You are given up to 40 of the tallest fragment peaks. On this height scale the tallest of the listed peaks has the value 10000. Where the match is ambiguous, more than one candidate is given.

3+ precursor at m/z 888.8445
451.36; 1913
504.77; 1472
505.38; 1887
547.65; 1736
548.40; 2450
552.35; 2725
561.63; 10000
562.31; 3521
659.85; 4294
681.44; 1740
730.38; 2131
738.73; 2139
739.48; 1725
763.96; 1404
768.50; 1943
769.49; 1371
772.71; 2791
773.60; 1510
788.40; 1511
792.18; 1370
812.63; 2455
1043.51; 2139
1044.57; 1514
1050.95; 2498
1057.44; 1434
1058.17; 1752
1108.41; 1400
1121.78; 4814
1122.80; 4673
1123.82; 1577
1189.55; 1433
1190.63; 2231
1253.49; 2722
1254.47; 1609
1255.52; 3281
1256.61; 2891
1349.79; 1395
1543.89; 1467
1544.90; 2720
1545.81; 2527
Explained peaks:
ion	m/z
y1	451.36
y2	552.35
y3	681.44
y4	768.50
y7	1189.55
y11	1543.89
y11++	772.71
b4++	504.77
b5	1121.78
b5++	561.63
b7++	659.85
b9++	738.73
b14++	1057.44
Peptide call: (tmtpro)-K(tmtpro)LSAIPVSAFC(cam)NSETK(tmtpro)
Confidence: 0.99
Molecular formula: C100[13C]21H201N23[15N]6O34S
Error: -0.8 ppm
Share of listed intensity explained: 40%
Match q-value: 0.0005
Source protein: Kynurenine--oxoglutarate transaminase 3 (KYAT3, Q6YP21)
Protein positions: 406-421
Taxon: Homo sapiens
Measured neutral mass: 2663.512 Da

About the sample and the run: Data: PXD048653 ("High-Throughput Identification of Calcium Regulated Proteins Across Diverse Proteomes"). Origin (species): Homo sapiens. The sample: strain: HEK293T; material: cell lysate, soluble fraction after heating; treatment: thermal gradient 42-62 °C (PISA); fraction: 3. For digestion, trypsin was used. The fragmentation method was CID, and the measurements were made on Orbitrap Eclipse. Fragment masses are of low resolution, good to about 0.5 m/z.